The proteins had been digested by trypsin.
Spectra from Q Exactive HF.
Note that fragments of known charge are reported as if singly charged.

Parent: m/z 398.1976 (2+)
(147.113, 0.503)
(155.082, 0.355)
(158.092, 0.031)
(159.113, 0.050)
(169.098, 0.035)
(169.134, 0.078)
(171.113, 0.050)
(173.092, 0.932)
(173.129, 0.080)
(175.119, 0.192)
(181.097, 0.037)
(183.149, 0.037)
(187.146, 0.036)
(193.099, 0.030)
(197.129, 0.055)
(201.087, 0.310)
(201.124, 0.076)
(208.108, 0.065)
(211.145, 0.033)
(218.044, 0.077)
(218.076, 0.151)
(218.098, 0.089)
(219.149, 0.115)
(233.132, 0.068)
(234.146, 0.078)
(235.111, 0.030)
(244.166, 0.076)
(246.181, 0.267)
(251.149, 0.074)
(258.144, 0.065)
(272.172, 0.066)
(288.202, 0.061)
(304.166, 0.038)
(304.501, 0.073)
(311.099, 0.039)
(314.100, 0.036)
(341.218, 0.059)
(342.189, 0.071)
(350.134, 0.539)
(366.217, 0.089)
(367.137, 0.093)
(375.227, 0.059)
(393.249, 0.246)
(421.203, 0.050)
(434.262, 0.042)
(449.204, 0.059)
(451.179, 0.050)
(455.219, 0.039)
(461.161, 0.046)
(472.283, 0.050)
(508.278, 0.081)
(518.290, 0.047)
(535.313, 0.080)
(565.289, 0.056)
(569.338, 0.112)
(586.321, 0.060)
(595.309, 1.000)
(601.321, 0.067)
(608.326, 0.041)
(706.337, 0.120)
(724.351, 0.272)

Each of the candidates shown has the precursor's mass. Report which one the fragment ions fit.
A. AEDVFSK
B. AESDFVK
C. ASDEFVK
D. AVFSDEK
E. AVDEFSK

Choice B (AESDFVK).

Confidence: 99%
Fragment matches: 147.113: y1, 173.092: a2, 201.087: b2, 246.181: y2, 350.134: int(SDF), 393.249: y3, 449.204: int(SDFV), 508.278: y4, 595.309: y5, 706.337: y6-H2O, 724.351: y6